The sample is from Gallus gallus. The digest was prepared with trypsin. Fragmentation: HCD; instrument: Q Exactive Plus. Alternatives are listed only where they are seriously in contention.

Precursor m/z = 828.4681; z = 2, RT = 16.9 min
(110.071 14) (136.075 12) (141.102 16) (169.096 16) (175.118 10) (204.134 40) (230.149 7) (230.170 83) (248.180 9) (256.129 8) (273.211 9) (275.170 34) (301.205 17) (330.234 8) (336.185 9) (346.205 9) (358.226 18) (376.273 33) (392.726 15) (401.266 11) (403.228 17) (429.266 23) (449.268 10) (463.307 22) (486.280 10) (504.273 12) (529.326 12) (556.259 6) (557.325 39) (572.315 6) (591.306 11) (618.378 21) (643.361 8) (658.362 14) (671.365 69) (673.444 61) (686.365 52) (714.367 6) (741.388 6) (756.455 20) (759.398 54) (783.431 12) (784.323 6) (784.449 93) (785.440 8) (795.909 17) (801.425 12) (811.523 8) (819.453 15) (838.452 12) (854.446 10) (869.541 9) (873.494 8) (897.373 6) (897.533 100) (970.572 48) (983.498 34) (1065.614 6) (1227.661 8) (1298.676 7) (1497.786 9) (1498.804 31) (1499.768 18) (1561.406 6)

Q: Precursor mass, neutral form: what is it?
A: 1654.922 Da, calculated as (m/z − 1.00728) × 2.

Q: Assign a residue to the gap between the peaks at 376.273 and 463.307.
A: The gap amounts to 87.034; the matching residue is serine (S) at residue mass 87.032.

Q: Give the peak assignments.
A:
intact tag: 230.170
a1: 273.211
b1: 301.205
a2: 330.234
b2: 358.226
y1: 376.273
a3: 401.266
b3: 429.266
y2: 463.307
b4: 486.280
a5: 529.326
b5: 557.325
y4: 673.444
b6: 686.365
b7: 783.431
precursor-H2O 2+: 819.453
b8: 854.446
y7: 970.572
b9: 983.498
y10: 1227.661

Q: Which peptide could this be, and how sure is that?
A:
1. [+229.1629]-AGAGAEPAEPLSK[+229.1629] (almost certain)